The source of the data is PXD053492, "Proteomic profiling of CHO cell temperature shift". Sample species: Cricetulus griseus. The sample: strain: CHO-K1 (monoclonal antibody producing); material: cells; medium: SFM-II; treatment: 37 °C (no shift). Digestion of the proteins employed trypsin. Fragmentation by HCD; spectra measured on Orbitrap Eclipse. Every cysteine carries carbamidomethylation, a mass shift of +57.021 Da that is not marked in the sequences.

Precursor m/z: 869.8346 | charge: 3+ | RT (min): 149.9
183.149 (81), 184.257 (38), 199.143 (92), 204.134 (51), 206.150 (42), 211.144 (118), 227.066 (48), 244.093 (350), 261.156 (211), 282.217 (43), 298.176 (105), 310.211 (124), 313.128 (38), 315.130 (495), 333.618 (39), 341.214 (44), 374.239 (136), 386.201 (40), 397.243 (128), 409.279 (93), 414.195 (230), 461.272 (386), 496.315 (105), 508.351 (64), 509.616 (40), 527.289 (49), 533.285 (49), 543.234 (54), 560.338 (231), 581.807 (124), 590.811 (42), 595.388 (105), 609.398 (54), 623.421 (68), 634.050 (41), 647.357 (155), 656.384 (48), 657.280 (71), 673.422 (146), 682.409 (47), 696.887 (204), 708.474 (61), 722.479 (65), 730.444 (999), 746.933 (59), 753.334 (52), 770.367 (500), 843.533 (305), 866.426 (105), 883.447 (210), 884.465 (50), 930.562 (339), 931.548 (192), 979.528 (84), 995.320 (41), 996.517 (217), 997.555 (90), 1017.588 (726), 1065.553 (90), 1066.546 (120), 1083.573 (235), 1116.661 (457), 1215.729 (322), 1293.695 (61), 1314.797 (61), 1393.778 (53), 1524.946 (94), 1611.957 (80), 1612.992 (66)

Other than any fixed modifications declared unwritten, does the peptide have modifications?
No modifications to list.

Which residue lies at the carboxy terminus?
K, that is, lysine.

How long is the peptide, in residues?
Residue count: 26.

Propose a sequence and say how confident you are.
DQAVENILLSPLVVVSSLGLVSLGGK
Confidence: 99%

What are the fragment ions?
m/z 183.149: int PL-CO
m/z 199.143: int VV
m/z 204.134: y2
m/z 211.144: int PL
m/z 227.066: b2-NH3
m/z 244.093: b2
m/z 261.156: y3
m/z 298.176: int LSP
m/z 310.211: int PLV
m/z 315.130: b3
m/z 374.239: y4
m/z 386.201: a4
m/z 397.243: int SPLV
m/z 409.279: int PLVV
m/z 414.195: b4
m/z 461.272: y5
m/z 508.351: int PLVVV
m/z 543.234: b5
m/z 560.338: y6
m/z 657.280: b6
m/z 673.422: y7
m/z 730.444: y8
m/z 753.334: b7-NH3
m/z 770.367: b7
m/z 843.533: y9
m/z 866.426: b8-NH3
m/z 883.447: b8
m/z 930.562: y10
m/z 1017.588: y11
m/z 1065.553: b10-H2O
m/z 1066.546: b10-NH3
m/z 1083.573: b10
m/z 1116.661: y12
m/z 1215.729: y13
m/z 1293.695: b12
m/z 1314.797: y14
m/z 1524.946: y16
m/z 1611.957: y17